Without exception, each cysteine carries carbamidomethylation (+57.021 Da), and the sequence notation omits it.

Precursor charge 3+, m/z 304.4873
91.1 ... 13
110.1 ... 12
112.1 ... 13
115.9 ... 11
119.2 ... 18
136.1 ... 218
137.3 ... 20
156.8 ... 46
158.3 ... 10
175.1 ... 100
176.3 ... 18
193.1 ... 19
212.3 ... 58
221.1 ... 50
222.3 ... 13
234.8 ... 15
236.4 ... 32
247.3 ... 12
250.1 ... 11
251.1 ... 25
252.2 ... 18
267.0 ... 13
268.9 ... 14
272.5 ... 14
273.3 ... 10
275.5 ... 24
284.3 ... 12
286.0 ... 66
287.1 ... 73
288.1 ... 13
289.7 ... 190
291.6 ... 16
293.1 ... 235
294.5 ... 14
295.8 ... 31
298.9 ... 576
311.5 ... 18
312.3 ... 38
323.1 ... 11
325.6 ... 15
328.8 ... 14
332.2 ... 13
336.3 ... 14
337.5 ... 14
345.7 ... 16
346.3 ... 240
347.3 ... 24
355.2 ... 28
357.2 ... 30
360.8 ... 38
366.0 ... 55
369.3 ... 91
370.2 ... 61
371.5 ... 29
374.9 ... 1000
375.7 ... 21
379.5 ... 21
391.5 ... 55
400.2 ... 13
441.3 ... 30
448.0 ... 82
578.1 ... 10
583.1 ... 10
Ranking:
- YGLHEHR - very high, 99%
Elemental formula: C40H58N14O11; Monoisotopic mass: 910.4409 Da; Protein match: RELT-like protein 2 (Rell2, Q8BRJ3); Residues: 178-184; Measured neutral mass: 910.440 Da; Order not fixed by the main ion series: none
Peak labels:
y6²⁺: 374.9
parent-H2O³⁺: 298.9
y5²⁺: 346.3
immonium Y: 136.1
y4²⁺: 289.7
y1: 175.1
b6²⁺: 369.3
y2: 312.3
b4²⁺: 236.4
y3: 441.3

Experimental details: organism=Mus musculus. Proteins were proteolysed with trypsin. For these measurements the instrument was LTQ Orbitrap and fragmentation was done by CID. Low-resolution MS/MS; allow 0.5 m/z on fragment masses.